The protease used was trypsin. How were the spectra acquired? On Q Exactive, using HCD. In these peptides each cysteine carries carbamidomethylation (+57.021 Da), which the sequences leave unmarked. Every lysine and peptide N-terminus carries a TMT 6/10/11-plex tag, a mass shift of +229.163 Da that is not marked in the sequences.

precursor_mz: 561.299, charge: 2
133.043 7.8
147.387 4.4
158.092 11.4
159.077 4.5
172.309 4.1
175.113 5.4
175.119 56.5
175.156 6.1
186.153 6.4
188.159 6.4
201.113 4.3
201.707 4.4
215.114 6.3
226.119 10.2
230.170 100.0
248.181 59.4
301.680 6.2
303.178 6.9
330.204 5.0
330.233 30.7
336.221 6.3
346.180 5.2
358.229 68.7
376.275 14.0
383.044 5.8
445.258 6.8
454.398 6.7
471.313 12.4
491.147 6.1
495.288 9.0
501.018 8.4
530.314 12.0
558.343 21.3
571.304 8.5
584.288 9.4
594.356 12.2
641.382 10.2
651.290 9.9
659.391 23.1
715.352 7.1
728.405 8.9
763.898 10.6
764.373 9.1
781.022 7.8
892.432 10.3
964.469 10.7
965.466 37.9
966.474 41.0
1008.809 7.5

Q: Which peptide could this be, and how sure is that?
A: QLSTCQR
Conf.: near certain

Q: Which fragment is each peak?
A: 133.043 = imm(C(cam)) | 158.092 = y1-NH3 | 175.119 = y1 | 230.170 = intact tag | 303.178 = y2 | 330.233 = a1 | 358.229 = b1 | 471.313 = b2 | 558.343 = b3 | 641.382 = b4-H2O | 651.290 = y5 | 659.391 = b4 | 764.373 = y6

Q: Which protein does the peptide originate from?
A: Rho guanine nucleotide exchange factor TIAM1 (TIAM1, Q13009), residues 222 to 228.

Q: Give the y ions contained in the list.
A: y1, y2, y5 and y6.

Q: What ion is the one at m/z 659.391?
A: m/z 659.391 is b4: the first 4 residues (QLST), charge 1+.